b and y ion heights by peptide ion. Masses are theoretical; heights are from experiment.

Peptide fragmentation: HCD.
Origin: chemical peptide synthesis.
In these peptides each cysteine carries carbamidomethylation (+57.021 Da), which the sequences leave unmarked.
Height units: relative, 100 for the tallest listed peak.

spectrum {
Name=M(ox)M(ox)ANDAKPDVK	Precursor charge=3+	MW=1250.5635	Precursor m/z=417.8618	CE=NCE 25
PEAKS
147.113, 26% [y_1]
229.634, 11% [y_4²⁺]
246.181, 68% [y_2]
293.682, 8% [y_5²⁺]
295.078, 18% [b_2]
329.200, 78% [y_6²⁺]
361.208, 3% [y_3]
366.115, 7% [b_3]
386.714, 5% [y_7²⁺]
443.735, 51% [y_8²⁺]
458.261, 100% [y_4]
479.254, 50% [y_9²⁺]
480.158, 5% [b_4]
503.702, 21% [b_9²⁺]
552.771, 16% [y_10²⁺]
586.356, 8% [y_5]
595.185, 34% [b_5]
657.393, 7% [y_6]
666.222, 8% [b_6]
772.420, 3% [y_7]
}

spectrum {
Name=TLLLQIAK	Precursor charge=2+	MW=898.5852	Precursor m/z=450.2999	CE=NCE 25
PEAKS
147.113, 3% [y_1]
215.139, 68% [b_2]
218.150, 5% [y_2]
286.692, 1% [y_5²⁺]
328.223, 9% [b_3]
331.234, 6% [y_3]
343.234, 6% [y_6²⁺]
399.776, 3% [y_7²⁺]
459.293, 10% [y_4]
569.366, 1% [b_5]
572.377, 31% [y_5]
682.450, 1% [b_6]
685.461, 100% [y_6]
753.487, 1% [b_7]
798.545, 4% [y_7]
}

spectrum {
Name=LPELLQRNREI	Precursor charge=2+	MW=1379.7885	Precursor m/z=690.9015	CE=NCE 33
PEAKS
132.102, 1% [y_1]
211.144, 3% [b_2]
340.187, 11% [b_3]
417.246, 2% [y_3]
453.271, 4% [b_4]
464.770, 2% [y_7²⁺]
521.312, 11% [y_8²⁺]
531.289, 3% [y_4]
560.833, 8% [b_9²⁺]
625.354, 6% [b_10²⁺]
634.359, 100% [y_10²⁺]
694.413, 1% [b_6]
850.515, 1% [b_7]
}

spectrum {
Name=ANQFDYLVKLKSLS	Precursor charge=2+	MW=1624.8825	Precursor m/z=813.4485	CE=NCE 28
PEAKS
186.087, 44% [b_2]
219.134, 12% [y_2]
306.166, 9% [y_3]
314.146, 100% [b_3]
434.261, 57% [y_4]
461.214, 28% [b_4]
525.832, 5% [y_9²⁺]
547.345, 39% [y_5]
576.241, 27% [b_5]
583.345, 3% [y_10²⁺]
656.879, 11% [y_11²⁺]
660.869, 15% [b_11²⁺]
675.440, 94% [y_6]
704.385, 66% [b_12²⁺]
720.909, 39% [y_12²⁺]
739.305, 19% [b_6]
760.927, 54% [b_13²⁺]
774.508, 61% [y_7]
777.930, 22% [y_13²⁺]
852.389, 28% [b_7]
887.592, 35% [y_8]
951.457, 26% [b_8]
1050.656, 38% [y_9]
1079.552, 4% [b_9]
1165.683, 53% [y_10]
1192.636, 37% [b_10]
1312.751, 44% [y_11]
1320.731, 14% [b_11]
1407.763, 2% [b_12]
1440.810, 7% [y_12]
}

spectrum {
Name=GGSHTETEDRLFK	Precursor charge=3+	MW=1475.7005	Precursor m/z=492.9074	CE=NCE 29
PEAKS
115.050, 12% [b_2]
147.113, 58% [y_1]
204.136, 11% [y_3²⁺]
282.187, 35% [y_4²⁺]
294.181, 19% [y_2]
339.141, 22% [b_4]
339.700, 82% [y_5²⁺]
404.222, 6% [y_6²⁺]
440.189, 15% [b_5]
454.745, 34% [y_7²⁺]
519.267, 18% [y_8²⁺]
535.729, 39% [b_10²⁺]
569.231, 10% [b_6]
569.791, 100% [y_9²⁺]
592.271, 76% [b_11²⁺]
638.320, 41% [y_10²⁺]
665.805, 92% [b_12²⁺]
670.279, 9% [b_7]
678.393, 15% [y_5]
681.836, 30% [y_11²⁺]
799.322, 12% [b_8]
807.436, 8% [y_6]
}

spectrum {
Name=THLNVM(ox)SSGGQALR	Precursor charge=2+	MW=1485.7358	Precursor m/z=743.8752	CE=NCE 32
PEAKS
175.119, 20% [y_1]
239.114, 100% [b_2]
352.198, 55% [b_3]
466.241, 29% [b_4]
688.374, 19% [y_7]
693.351, 13% [y_13²⁺]
775.406, 28% [y_8]
922.441, 25% [y_9]
1021.510, 20% [y_10]
1135.552, 32% [y_11]
1248.636, 45% [y_12]
}

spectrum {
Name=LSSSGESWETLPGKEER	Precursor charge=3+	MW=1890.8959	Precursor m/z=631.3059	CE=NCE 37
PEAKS
175.119, 13% [y_1]
201.123, 13% [b_2]
304.162, 12% [y_2]
358.190, 12% [y_6²⁺]
433.204, 5% [y_3]
529.777, 2% [y_9²⁺]
618.321, 11% [y_5]
622.817, 4% [y_10²⁺]
666.333, 3% [y_11²⁺]
715.373, 100% [y_6]
730.854, 2% [y_12²⁺]
759.365, 2% [y_13²⁺]
802.881, 2% [y_14²⁺]
828.457, 15% [y_7]
846.397, 2% [y_15²⁺]
929.505, 28% [y_8]
1058.548, 19% [y_9]
1244.627, 9% [y_10]
1331.659, 8% [y_11]
}

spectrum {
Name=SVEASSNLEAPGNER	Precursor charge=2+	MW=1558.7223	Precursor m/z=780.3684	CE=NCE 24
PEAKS
175.119, 3% [y_1]
187.108, 19% [b_2]
304.162, 3% [y_2]
316.150, 19% [b_3]
387.187, 13% [b_4]
418.204, 1% [y_3]
474.219, 6% [b_5]
475.226, 4% [y_4]
543.762, 1% [y_10²⁺]
561.251, 1% [b_6]
572.279, 100% [y_5]
587.278, 1% [y_11²⁺]
622.797, 2% [y_12²⁺]
643.316, 49% [y_6]
675.294, 3% [b_7]
687.318, 9% [y_13²⁺]
772.358, 48% [y_7]
788.378, 13% [b_8]
885.442, 16% [y_8]
917.421, 7% [b_9]
988.458, 9% [b_10]
999.485, 14% [y_9]
1086.517, 19% [y_10]
1173.549, 21% [y_11]
1244.587, 10% [y_12]
1373.629, 5% [y_13]
1385.618, 1% [b_14]
}

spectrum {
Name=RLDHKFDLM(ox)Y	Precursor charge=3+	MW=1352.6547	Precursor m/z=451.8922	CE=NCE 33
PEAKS
182.081, 31% [y_1]
261.643, 11% [b_4²⁺]
270.192, 6% [b_2]
325.690, 19% [b_5²⁺]
329.117, 3% [y_2]
385.219, 100% [b_3]
399.224, 10% [b_6²⁺]
456.738, 34% [b_7²⁺]
513.280, 35% [b_8²⁺]
522.278, 30% [b_4]
586.798, 2% [b_9²⁺]
650.373, 5% [b_5]
797.442, 2% [b_6]
912.469, 3% [b_7]
}